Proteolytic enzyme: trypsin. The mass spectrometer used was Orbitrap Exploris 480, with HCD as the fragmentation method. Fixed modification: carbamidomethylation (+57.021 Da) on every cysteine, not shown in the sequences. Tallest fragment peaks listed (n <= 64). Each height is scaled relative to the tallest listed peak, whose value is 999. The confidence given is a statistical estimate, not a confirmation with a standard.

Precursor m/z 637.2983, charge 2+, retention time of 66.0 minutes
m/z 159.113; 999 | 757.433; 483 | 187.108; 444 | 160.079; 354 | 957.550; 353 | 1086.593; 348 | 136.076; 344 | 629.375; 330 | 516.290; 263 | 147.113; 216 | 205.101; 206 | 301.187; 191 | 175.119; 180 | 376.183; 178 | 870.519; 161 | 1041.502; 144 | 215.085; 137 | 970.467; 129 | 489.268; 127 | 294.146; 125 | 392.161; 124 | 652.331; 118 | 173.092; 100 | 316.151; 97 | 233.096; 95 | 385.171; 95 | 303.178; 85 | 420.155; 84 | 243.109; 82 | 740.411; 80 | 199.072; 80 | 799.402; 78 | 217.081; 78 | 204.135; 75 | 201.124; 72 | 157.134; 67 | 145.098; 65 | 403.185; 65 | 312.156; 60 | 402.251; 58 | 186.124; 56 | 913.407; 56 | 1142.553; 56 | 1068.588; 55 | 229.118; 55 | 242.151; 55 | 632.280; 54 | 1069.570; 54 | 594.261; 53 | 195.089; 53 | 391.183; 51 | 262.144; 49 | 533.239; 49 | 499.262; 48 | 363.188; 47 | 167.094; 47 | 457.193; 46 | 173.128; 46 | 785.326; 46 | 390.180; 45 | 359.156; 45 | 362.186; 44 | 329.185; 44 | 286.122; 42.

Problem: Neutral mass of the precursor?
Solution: 1272.582 Da, from (m/z − 1.00728) × 2.

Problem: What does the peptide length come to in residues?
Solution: The peptide is 11 residues long.

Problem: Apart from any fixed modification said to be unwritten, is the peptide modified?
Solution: No, none to report.

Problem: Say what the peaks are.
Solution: imm(Y) 136.076, y1+ 147.113, a2+ 205.101, b2-H2O+ 215.085, b2+ 233.096, int AGN 243.109, b3-H2O+ 286.122, y3-NH3+ 359.156, y3+ 376.183, int AGNF 390.180, y4+ 489.268, y5+ 652.331, b7+ 785.326, y6+ 799.402, y8+ 970.467, y9+ 1041.502, y10+ 1142.553

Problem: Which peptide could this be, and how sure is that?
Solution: MTAGNFYINDK, probability 99%
Probably co-isolated: SVESLQINVQR [z=2] - y1+ 175.119, b2+ 187.108, y2+ 303.178, b3+ 316.151, b4+ 403.185, y4+ 516.290, y5+ 629.375, y6+ 757.433, y7+ 870.519, y8+ 957.550, y9+ 1086.593